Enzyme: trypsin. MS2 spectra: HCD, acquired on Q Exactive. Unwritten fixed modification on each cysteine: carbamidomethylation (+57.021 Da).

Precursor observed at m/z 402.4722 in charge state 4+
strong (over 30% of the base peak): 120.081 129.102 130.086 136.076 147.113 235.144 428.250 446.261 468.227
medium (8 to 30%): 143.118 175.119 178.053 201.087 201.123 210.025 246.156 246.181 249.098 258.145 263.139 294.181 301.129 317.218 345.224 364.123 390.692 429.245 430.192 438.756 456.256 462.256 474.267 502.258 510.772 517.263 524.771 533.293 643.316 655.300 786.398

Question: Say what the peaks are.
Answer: 147.113 [y1 +K] | 246.181 [y2 +V] | 317.218 [y3 +A] | 446.261 [y4 +E] | 263.139 [b2 +YV] | 468.227 [b8^2+] | 524.771 [b9^2+ +I] | 129.102 [y1-H2O] | 130.086 [y1-NH3] | 428.250 [y4-H2O] | 235.144 [a2] | 201.087 [internal EA] | 430.192 [internal KDAD] | 136.076 [Y immonium]

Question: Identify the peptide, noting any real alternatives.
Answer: YVKDADKDIIEAVK
Confidence: very high, 99%

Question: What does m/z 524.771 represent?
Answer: The peak at m/z 524.771 comes from b9^2+, that is, the first 9 residues (YVKDADKDI), charge 2+.

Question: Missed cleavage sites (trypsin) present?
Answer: The number of missed sites is 2: after K3 and K7.

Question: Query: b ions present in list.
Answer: b2, b8 and b9.